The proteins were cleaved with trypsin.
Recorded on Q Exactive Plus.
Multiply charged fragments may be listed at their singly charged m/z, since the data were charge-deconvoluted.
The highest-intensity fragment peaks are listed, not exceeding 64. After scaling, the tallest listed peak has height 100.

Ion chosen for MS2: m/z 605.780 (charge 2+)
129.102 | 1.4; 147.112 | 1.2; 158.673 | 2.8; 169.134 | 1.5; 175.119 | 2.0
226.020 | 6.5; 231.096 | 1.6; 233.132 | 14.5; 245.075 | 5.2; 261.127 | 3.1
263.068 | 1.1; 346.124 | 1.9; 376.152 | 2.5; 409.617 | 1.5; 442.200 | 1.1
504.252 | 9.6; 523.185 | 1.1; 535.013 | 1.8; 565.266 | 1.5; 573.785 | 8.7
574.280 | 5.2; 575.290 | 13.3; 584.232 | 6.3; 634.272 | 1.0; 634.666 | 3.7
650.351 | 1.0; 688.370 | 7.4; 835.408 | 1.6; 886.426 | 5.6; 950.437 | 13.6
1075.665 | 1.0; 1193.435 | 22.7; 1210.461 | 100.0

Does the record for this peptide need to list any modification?
Yes, it is modified: oxidation on M1 and oxidation on M4.

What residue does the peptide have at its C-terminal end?
Arginine (R)

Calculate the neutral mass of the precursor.
1209.545 Da; that is (m/z − 1.00728) times 2.

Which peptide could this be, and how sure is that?
M[Oxidation]IDM[Oxidation]LAANSGR
Certainty: almost certain, 99%

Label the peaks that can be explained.
y1 at 175.119; y5 at 504.252; y6 at 575.290; y7 at 688.370; y8 at 835.408; y9 at 950.437; b2 at 261.127; b3 at 376.152; b4 at 523.185; a2 at 233.132; precursor-CH4SO++ at 573.785